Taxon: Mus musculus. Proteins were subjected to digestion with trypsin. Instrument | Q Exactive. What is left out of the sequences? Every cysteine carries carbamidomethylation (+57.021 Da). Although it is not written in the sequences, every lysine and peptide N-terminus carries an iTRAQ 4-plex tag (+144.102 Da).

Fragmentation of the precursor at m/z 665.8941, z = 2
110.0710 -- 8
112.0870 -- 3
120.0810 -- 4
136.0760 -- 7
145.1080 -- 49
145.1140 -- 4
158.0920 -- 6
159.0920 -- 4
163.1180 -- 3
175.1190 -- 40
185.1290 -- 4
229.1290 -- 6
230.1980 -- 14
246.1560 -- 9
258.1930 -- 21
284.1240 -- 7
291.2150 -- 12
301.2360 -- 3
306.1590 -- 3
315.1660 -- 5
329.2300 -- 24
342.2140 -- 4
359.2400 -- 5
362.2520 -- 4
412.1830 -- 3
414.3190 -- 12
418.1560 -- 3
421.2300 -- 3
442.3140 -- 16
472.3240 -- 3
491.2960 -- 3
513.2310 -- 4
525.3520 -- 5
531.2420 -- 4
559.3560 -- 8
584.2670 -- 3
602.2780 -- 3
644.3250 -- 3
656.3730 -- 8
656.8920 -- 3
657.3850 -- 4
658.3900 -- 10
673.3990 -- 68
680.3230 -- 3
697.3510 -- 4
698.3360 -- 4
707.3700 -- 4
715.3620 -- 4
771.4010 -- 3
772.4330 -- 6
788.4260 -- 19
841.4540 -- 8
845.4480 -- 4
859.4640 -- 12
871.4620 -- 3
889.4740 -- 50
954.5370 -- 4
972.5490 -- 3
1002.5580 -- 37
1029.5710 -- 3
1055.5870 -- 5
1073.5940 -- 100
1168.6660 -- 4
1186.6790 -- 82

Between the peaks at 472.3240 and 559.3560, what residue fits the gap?
The gap is 87.0320, which matches serine (S), residue mass 87.0320.

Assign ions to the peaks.
R-NH3 immonium 112.0870, whole tag 145.1080, y1-NH3 158.0920, y1 175.1190, int. AL 185.1290, y2-NH3 229.1290, a1 230.1980, y2 246.1560, b1 258.1930, a2 301.2360, int. NSL 315.1660, b2 329.2300, y3-NH3 342.2140, y3 359.2400, a3 414.3190, int. TDNS 418.1560, b3 442.3140, y4 472.3240, b4-H2O 525.3520, y5 559.3560, y6-NH3 656.3730, precursor-H2O++ 656.8920, precursor-NH3++ 657.3850, b5 658.3900, y6 673.3990, y7-NH3 771.4010, b6 772.4330, y7 788.4260, b7-H2O 841.4540, b7 859.4640, y8-H2O 871.4620, y8 889.4740, b8-H2O 954.5370, b8 972.5490, y9 1002.5580, y10-H2O 1055.5870, y10 1073.5940

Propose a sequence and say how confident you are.
1) IALTDNSLIAR (prob. 99%)